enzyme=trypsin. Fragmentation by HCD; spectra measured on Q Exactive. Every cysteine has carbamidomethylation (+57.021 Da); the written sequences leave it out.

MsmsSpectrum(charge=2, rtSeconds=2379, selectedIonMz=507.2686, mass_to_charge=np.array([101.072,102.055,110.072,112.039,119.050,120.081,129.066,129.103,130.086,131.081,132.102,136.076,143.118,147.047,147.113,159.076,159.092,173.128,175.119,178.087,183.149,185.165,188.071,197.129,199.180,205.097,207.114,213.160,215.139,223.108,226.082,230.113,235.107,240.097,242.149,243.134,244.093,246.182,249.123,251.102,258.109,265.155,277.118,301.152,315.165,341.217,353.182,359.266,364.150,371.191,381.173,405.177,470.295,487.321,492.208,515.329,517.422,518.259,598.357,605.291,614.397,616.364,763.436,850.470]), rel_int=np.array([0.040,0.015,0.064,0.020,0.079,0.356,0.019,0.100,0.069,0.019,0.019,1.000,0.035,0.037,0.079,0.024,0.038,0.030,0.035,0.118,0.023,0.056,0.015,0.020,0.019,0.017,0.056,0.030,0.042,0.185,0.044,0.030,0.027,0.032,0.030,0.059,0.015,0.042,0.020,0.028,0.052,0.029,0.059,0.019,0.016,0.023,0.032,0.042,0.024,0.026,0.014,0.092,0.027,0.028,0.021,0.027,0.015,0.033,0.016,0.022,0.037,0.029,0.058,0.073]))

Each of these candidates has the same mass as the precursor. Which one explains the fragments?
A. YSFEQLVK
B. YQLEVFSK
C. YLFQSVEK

A, i.e. YSFEQLVK. Matching the b and y ions to the spectrum gives 8 for A, 2 for B and 2 for C.

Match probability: 99%
Interpreted peaks: 101.072 [immonium Q]; 102.055 [immonium E]; 120.081 [immonium F]; 129.103 [y1-H2O]; 130.086 [y1-NH3]; 136.076 [immonium Y]; 147.113 [y1]; 185.165 [int(LV-CO)]; 207.114 [int(SF-CO)]; 213.160 [int(LV)]; 223.108 [a2]; 230.113 [int(EQ-CO)]; 235.107 [int(SF)]; 240.097 [int(EQ-H2O)]; 242.149 [int(QL)]; 246.182 [y2]; 249.123 [int(FE-CO)]; 251.102 [b2]; 258.109 [int(EQ)]; 277.118 [int(FE)]; 341.217 [int(QLV)]; 353.182 [int(EQL-H2O)]; 359.266 [y3]; 364.150 [int(SFE)]; 371.191 [int(EQL)]; 405.177 [int(FEQ)]; 470.295 [y4-NH3]; 487.321 [y4]; 492.208 [int(SFEQ)]; 518.259 [int(FEQL)]; 598.357 [y5-H2O]; 616.364 [y5]; 763.436 [y6]; 850.470 [y7]